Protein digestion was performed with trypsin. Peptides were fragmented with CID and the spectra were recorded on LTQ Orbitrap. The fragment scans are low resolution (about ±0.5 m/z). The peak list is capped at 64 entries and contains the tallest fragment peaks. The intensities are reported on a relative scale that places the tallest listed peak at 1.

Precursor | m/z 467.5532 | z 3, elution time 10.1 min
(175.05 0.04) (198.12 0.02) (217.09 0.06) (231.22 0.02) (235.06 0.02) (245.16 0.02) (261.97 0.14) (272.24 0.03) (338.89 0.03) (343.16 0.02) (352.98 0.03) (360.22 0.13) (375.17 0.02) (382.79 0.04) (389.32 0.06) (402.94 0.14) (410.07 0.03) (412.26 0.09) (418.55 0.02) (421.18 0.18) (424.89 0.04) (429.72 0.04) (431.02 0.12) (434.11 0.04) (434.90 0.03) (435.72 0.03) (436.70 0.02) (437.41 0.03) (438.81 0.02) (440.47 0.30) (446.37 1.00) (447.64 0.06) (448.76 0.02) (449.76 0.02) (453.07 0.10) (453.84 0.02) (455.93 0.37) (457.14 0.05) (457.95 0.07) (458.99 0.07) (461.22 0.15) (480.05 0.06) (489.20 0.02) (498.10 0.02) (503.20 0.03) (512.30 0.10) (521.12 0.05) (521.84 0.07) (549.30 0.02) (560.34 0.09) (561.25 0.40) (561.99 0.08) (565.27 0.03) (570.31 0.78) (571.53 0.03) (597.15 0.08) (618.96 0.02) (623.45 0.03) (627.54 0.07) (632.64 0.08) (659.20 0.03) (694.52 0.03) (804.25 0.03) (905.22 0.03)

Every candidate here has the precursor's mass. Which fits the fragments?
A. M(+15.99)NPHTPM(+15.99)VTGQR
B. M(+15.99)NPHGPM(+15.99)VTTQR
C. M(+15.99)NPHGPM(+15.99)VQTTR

A, peptide M(+15.99)NPHTPM(+15.99)VTGQR.

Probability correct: 99%
Identified fragments:
| m/z | ion |
|---|---|
| 570.31 | y10(2+) |
| 561.25 | y10-18(2+) |
| 421.18 | b7(2+) |
| 461.22 | y4 |
| 402.94 | y7(2+) |
| 261.97 | b2 |
| 360.22 | y3 |
| 453.07 | y8(2+) |
| 512.30 | b9-18(2+) |
| 412.26 | b7-18(2+) |
| 560.34 | y5 |
| 597.15 | b5 |
| 175.05 | y1 |
| 804.25 | y7 |